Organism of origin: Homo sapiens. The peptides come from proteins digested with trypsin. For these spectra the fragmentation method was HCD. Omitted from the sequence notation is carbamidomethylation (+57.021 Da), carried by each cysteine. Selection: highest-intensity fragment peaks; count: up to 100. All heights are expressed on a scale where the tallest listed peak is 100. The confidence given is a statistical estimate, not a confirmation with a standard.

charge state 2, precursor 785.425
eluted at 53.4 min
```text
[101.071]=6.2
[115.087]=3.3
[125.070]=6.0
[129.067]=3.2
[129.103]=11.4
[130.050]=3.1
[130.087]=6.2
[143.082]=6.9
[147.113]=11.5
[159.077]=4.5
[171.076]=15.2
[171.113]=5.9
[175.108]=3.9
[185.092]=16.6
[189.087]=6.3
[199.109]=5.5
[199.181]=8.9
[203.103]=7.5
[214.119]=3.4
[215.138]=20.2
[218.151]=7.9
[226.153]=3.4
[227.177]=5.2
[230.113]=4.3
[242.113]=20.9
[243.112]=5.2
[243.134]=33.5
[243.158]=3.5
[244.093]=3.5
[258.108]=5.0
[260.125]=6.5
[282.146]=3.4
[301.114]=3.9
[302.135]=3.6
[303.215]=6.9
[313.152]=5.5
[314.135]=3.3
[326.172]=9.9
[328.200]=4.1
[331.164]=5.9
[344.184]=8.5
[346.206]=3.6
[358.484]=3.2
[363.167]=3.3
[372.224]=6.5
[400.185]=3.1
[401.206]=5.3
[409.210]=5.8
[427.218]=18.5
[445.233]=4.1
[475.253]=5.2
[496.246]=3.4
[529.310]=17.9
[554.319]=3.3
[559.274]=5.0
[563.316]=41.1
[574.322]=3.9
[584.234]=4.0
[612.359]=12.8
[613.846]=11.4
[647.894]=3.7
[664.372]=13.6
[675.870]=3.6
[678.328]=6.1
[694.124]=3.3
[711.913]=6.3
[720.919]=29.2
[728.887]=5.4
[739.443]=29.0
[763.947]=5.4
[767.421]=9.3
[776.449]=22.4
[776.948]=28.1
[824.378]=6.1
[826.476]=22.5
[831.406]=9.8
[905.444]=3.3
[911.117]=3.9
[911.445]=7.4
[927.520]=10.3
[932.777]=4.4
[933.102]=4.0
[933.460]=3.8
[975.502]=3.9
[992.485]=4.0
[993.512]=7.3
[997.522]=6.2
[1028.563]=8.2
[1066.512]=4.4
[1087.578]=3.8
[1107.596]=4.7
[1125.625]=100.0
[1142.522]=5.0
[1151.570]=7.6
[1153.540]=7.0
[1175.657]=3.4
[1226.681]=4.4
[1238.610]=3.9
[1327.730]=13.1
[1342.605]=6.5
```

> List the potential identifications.
1. LETTPTTSPLPERK | 0.99

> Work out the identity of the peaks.
129.103 -> y1-H2O | 130.087 -> y1-NH3 | 147.113 -> y1 | 171.076 -> TS-H2O internal | 171.113 -> TP-CO internal | 175.108 -> TT-CO internal | 185.092 -> SP internal | 189.087 -> TS internal | 199.109 -> TP internal | 203.103 -> TT internal | 215.138 -> a2 | 243.134 -> b2 | 303.215 -> y2 | 326.172 -> b3-H2O | 344.184 -> b3 | 401.206 -> TTPT internal | 427.218 -> b4-H2O | 445.233 -> b4 | 529.310 -> y4 | 554.319 -> y10-H2O 2+ | 563.316 -> y10 2+ | 613.846 -> y11 2+ | 664.372 -> y12 2+ | 728.887 -> y13 2+ | 739.443 -> y6 | 826.476 -> y7 | 831.406 -> b8 | 927.520 -> y8 | 1028.563 -> y9 | 1107.596 -> y10-H2O | 1125.625 -> y10 | 1226.681 -> y11 | 1327.730 -> y12